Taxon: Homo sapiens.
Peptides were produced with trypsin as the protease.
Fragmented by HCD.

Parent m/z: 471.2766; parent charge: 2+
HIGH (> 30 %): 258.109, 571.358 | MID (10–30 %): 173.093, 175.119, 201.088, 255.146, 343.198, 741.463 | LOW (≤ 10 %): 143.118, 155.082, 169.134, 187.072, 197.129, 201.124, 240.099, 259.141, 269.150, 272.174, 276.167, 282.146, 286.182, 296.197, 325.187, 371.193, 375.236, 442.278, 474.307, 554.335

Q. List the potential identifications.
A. {"AEGLPVVTR": "99%"}

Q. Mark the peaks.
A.
169.134 → PV-CO internal
173.093 → a2
175.119 → y1
187.072 → EG internal
197.129 → PV internal
201.088 → b2
201.124 → VT internal
240.099 → b3-H2O
258.109 → b3
259.141 → y2-NH3
276.167 → y2
286.182 → y5²⁺
296.197 → PVV internal
343.198 → a4
371.193 → b4
375.236 → y3
474.307 → y4
554.335 → y5-NH3
571.358 → y5
741.463 → y7

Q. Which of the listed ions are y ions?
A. y1, y2, y3, y4, y5 and y7.

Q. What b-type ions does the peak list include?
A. b2, b3 and b4.

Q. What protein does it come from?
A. Coiled-coil domain-containing protein 83 (CCDC83, Q8IWF9), residues 84 to 92.